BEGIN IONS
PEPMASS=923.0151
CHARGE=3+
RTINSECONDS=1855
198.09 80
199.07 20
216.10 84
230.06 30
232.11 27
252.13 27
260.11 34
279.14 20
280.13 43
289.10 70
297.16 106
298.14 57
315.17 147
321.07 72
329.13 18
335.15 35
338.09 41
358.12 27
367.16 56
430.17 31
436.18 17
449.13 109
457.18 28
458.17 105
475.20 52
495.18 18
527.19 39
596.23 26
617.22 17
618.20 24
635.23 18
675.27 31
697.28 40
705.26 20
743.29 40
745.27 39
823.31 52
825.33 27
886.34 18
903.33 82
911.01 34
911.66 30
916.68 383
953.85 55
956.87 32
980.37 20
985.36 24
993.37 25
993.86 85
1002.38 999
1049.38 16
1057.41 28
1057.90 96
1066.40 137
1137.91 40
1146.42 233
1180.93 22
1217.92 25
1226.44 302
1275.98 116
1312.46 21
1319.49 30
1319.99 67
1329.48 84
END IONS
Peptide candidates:
  SQDLC[Carbamidomethyl]QETC[Carbamidomethyl]C[Carbamidomethyl]RPSC[Carbamidomethyl]C[Carbamidomethyl]QTTC[Carbamidomethyl]C[Carbamidomethyl]R [0.90]
Elemental formula: C100H167N37O41S7
Theoretical neutral mass: 2766.0165 Da
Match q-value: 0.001
Protein match: Keratin-associated protein 4-7 (KRTAP4-7, Q9BYR0)
Protein positions: 16-36
Peptide ends: one end was not made by the enzyme
Residues the ladder does not order: S1-Q2, D3-E7, P12-C14, C20-R21
Fragment matches:
335.15 → y2
495.18 → y3
596.23 → y4
697.28 → y5
825.33 → y6
985.36 → y7
1329.48 → y10
743.29 → y11(2+)
823.31 → y12(2+)
903.33 → y13(2+)
953.85 → y14(2+)
216.10 → b2
1312.46 → y10-NH3
198.09 → b2-H2O
199.07 → b2-NH3

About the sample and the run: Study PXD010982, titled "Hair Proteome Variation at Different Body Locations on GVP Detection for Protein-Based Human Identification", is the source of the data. Organism(s): Homo sapiens. The study examines how the hair proteome varies between body locations (head, arm, pubic) and whether this affects detection of genetically variant peptides used for protein-based human identification. Single one-inch hairs from three individuals, four replicate hairs per body location, were analysed by bottom-up proteomics, including one replicate set prepared by protein/DNA co-extraction. Experimental condition: material: hair. Digestion enzyme: trypsin. Mass spectrometer: Q Exactive. Fragmentation method: HCD.